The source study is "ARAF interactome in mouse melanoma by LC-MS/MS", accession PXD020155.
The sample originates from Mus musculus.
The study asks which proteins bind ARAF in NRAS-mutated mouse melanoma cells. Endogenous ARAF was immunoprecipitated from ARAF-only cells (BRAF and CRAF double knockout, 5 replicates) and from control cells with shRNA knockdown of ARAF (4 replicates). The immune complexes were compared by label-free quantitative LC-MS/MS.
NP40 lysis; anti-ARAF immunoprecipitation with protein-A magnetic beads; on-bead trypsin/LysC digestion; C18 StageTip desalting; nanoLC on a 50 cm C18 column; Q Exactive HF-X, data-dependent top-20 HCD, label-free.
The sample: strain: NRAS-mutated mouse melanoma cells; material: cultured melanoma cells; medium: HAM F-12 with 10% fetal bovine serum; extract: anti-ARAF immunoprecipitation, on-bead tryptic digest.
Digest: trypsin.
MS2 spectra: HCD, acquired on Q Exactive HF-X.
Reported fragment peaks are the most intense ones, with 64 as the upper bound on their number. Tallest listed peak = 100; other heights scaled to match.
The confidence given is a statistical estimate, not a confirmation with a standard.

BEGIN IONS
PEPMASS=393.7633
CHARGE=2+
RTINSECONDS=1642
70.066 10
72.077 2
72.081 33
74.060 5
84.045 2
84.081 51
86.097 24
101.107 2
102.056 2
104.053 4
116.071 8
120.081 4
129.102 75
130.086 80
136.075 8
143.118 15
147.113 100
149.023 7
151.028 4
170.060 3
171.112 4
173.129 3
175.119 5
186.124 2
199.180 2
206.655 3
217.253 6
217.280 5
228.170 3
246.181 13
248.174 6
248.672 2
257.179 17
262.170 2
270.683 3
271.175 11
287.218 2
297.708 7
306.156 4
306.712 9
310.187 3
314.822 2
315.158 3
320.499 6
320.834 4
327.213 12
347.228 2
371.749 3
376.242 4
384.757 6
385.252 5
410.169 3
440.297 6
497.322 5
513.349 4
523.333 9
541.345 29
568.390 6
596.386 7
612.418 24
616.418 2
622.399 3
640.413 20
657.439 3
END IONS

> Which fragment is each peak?
147.113 -> y1, 246.181 -> y2, 347.228 -> y3, 616.418 -> y5, 171.112 -> b2, 327.213 -> b3, 440.297 -> b4, 541.345 -> b5, 271.175 -> b5²⁺, 640.413 -> b6, 129.102 -> y1-H2O, 130.086 -> y1-NH3, 228.170 -> y2-H2O, 310.187 -> b3-NH3, 523.333 -> b5-H2O, 262.170 -> b5-H2O²⁺, 622.399 -> b6-H2O, 143.118 -> a2, 513.349 -> a5, 612.418 -> a6, 384.757 -> prec-H2O²⁺, 385.252 -> prec-NH3²⁺, 72.081 -> imm V, 74.060 -> imm T, 84.081 -> imm K-NH3, 86.097 -> imm L/I, 101.107 -> imm K

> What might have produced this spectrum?
* GLRITVK (confidence 0.99)

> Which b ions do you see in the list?
b2, b3, b4, b5 and b6.

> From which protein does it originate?
Large ribosomal subunit protein uL11 (Rpl12, P35979), residues 55 to 61.

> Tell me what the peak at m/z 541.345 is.
m/z 541.345 corresponds to b5, i.e. the first 5 residues (GLRIT), charge 1+.

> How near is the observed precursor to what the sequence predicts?
Error in ppm: -0.4 (calculated m/z 393.7634).